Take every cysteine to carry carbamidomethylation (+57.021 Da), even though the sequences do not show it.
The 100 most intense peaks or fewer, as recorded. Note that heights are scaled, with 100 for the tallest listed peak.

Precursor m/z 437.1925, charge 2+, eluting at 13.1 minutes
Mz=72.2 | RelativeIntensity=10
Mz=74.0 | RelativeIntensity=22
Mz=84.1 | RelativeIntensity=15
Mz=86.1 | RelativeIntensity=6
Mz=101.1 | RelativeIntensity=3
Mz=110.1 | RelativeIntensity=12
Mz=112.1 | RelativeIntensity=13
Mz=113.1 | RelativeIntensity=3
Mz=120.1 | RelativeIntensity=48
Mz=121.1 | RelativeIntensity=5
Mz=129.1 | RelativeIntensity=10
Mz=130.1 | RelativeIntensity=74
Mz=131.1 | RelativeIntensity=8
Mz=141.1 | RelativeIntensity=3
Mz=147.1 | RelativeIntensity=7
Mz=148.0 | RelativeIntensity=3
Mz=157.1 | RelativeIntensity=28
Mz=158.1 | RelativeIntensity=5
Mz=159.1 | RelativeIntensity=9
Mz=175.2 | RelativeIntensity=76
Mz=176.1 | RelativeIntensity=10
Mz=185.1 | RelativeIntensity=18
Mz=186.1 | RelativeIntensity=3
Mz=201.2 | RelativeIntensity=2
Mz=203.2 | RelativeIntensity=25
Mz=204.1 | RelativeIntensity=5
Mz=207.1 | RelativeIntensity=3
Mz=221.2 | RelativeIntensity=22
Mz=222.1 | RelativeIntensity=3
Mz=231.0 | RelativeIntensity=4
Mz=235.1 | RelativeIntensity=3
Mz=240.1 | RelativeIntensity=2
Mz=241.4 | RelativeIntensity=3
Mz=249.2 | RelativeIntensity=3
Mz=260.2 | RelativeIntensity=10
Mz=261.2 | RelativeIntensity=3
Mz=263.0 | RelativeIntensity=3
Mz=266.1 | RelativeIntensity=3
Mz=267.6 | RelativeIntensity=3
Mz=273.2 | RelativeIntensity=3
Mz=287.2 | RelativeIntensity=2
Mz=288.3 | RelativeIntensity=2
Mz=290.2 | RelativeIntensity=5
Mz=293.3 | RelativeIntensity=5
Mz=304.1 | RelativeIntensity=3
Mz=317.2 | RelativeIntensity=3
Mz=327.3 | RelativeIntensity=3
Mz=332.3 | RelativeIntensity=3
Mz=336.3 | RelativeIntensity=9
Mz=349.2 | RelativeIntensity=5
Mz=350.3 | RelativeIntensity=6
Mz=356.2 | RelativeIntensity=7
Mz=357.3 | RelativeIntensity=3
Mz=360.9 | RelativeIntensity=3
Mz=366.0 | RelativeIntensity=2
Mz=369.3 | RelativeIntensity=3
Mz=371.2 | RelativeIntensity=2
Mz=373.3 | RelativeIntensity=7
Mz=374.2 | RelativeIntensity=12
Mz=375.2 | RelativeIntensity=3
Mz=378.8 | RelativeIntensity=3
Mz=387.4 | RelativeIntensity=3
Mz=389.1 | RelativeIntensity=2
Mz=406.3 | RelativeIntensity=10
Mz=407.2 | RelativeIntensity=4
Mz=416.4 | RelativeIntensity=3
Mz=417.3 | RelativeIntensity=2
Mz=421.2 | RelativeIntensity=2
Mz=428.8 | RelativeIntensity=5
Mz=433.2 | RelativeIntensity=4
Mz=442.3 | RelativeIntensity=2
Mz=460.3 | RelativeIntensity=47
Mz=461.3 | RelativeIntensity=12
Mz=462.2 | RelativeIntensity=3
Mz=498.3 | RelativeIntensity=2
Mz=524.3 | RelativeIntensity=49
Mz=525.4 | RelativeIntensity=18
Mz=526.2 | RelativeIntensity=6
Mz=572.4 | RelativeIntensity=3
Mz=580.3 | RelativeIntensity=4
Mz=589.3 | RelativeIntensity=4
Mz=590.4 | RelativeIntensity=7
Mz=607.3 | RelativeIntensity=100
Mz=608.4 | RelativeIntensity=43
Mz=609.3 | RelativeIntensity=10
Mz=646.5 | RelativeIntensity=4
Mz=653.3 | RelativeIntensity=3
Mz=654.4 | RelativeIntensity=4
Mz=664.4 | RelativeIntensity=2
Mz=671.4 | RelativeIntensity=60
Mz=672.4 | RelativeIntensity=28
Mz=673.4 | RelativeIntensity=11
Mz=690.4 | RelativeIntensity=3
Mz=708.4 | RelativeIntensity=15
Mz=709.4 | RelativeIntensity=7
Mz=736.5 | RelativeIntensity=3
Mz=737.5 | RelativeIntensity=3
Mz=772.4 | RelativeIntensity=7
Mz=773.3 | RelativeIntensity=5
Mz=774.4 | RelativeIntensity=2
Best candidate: TTFSM[+15.9949]DR, very strong, 98%
Monoisotopic mass: 872.3698 Da; Intensity explained: 37%; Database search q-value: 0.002; Protein: IMC-associated protein 1 (TGME49_283510, S8F567); Position in protein: 215-221; Species: Toxoplasma gondii; Observed mass: 872.370 Da; Order not fixed by the main ion series: S4-M5, D6-R7
Matched peaks: y2 at 290.2; y4 at 524.3; y5 at 671.4; y5++ at 336.3; y6 at 772.4; b2 at 203.2; b3 at 350.3; y1-H2O at 157.1; y5-H2O at 653.3; b2-H2O at 185.1; b3-H2O at 332.3; a1 at 74.0; y1 or a2 at 175.2; imm(F) at 120.1; y4 M+1 at 525.4; y5 M+1 at 672.4

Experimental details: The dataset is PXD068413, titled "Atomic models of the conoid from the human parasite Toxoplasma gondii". Organism(s): Toxoplasma gondii. Proteolysis was carried out with trypsin. Note that the instrument was Orbitrap Eclipse. Expect fragment mass errors of up to 0.5 m/z.